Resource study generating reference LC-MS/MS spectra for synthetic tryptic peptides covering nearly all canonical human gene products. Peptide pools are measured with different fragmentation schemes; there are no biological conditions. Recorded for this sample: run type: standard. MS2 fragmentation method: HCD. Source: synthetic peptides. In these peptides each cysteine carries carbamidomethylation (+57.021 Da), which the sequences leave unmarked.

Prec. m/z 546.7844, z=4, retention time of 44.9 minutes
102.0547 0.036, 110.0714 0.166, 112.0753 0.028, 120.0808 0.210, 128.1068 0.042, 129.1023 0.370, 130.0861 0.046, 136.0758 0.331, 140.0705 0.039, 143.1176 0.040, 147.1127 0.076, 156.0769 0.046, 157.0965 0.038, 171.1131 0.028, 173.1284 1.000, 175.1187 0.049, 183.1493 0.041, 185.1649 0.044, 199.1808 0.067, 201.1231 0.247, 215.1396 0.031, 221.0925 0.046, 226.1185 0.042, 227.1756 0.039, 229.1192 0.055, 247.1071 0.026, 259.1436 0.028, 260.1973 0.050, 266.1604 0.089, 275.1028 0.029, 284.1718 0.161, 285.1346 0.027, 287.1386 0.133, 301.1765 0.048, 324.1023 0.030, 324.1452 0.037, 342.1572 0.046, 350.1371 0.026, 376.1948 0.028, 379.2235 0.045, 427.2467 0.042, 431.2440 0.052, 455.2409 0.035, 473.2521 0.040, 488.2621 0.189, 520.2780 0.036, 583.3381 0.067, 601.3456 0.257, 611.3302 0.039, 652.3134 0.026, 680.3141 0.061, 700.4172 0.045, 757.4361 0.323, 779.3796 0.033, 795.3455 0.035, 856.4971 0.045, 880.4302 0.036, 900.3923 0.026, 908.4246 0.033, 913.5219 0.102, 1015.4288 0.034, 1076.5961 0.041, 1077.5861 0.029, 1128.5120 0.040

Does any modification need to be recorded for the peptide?
No modifications to list.

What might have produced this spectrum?
  SLLDKYCVEYGVGVIGFHK [firm, 99%]

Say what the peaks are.
102.0547 [immonium E] | 110.0714 [immonium H] | 120.0808 [immonium F] | 129.1023 [y1-H2O+] | 130.0861 [y1-NH3+] | 136.0758 [immonium Y] | 143.1176 [int IG-CO] | 147.1127 [y1+] | 157.0965 [int GV] | 171.1131 [int IG] | 173.1284 [a2+] | 199.1808 [int LL-CO] | 201.1231 [b2+] | 221.0925 [int YG] | 227.1756 [int LL] | 229.1192 [int LD] | 266.1604 [y2-H2O+] | 284.1718 [y2+] | 285.1346 [int FH] | 301.1765 [y5++] | 324.1023 [int YC] | 342.1572 [int GFH] | 350.1371 [int EYG] | 379.2235 [y7++] | 431.2440 [y3+] | 455.2409 [int IGFH] | 488.2621 [y4+] | 520.2780 [int LDKY] | 601.3456 [y5+] | 700.4172 [y6+] | 757.4361 [y7+] | 856.4971 [y8+] | 880.4302 [b7+] | 913.5219 [y9+] | 1076.5961 [y10+]

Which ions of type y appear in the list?
y1, y2, y3, y4, y5, y6, y7, y8, y9 and y10.

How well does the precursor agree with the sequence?
Calculation gives m/z 546.7844, hence an error of 0.0 ppm.

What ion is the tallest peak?
That peak, m/z 173.1284, is a2+: the first 2 residues (SL), charge 1+, minus CO.

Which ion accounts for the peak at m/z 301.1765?
The peak at m/z 301.1765 comes from y5++, that is, the last 5 residues (IGFHK), charge 2+.